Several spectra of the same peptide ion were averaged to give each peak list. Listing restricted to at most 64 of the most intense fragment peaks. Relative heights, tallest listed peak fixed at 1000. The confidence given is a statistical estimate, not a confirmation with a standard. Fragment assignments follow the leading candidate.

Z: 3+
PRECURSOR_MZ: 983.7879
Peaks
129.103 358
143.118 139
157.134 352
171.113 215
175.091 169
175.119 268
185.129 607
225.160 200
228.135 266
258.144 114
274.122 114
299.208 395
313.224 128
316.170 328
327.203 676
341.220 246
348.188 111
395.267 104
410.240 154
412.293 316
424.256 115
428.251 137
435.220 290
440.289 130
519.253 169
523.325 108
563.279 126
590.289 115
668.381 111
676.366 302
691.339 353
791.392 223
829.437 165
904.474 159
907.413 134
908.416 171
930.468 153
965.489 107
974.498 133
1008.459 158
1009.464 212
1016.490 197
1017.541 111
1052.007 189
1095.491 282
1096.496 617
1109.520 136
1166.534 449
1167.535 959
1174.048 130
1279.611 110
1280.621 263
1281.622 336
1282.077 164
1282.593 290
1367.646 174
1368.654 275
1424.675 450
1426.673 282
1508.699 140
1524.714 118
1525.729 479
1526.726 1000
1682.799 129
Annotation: 348.188 (y3+); 435.220 (y4+); 563.279 (y5+); 676.366 (y6+); 791.392 (y7+); 904.474 (y8+); 829.437 (y15++); 930.468 (y17++); 1016.490 (y19++); 1052.007 (y20++); 1109.520 (y21++); 1174.048 (y22++); 1282.077 (y24++); 185.129 (b2+); 316.170 (b3+); 129.103 (y1-H2O+); 157.134 (a2+); 274.122 (internal AMA); 1282.593 (y24++ M+1)
Best candidate: IAMASEEDAGDSDNRNGQALLDLQSNSK
Reliability: 99%
Modifications: none | Calculated mass: 2948.3418 Da | Explained intensity: 27% | Source protein: Flagellar hook-associated protein 1 (flgK, P33235) | Location: 433-460 | Residues whose order the peaks leave open: I1-A2, S5-E6, G10-D11, S12-D13, N14-L20, N26-K28

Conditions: The sample derives from Escherichia coli. Fragmentation: HCD.